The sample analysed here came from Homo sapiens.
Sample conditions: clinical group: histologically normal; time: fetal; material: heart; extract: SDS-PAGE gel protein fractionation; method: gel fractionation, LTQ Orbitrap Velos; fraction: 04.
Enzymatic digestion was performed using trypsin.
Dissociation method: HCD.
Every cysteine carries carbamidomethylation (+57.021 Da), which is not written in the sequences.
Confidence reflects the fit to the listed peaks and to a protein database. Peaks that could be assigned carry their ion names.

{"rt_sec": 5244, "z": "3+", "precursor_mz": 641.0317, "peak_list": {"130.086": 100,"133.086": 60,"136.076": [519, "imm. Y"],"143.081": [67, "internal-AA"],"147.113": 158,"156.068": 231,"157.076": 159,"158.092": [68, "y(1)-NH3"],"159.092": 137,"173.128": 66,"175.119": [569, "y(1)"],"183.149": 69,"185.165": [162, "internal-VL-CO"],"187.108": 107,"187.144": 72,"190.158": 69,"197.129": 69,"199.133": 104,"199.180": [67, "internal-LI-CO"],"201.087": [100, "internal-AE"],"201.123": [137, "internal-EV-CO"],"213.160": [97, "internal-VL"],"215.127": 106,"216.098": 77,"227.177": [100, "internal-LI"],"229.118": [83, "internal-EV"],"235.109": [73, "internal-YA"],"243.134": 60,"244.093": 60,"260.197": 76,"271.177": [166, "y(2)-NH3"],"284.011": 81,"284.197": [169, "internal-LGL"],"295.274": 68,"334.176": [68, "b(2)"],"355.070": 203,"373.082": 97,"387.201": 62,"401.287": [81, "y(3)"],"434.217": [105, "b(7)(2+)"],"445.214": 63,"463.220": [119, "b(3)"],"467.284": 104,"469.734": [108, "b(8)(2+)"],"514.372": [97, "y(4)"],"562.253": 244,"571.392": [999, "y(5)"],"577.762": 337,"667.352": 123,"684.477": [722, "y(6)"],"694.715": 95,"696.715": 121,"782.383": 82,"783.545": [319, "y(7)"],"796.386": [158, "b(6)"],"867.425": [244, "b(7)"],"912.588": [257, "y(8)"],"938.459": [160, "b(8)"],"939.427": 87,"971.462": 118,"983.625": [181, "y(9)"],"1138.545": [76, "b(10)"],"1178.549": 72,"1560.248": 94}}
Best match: [Acetyl]-YKEVYAAAAEVLGLILR - 99%
Formula: C90H145N21O25
Monoisotopic mass: 1920.0720 Da
Precursor mass error: +0.6 ppm
Bonds covered: 12 of 16
Protein match: DNA-dependent protein kinase catalytic subunit (PRKDC, P78527)
Location: 2312-2328
Protein's organism: Homo sapiens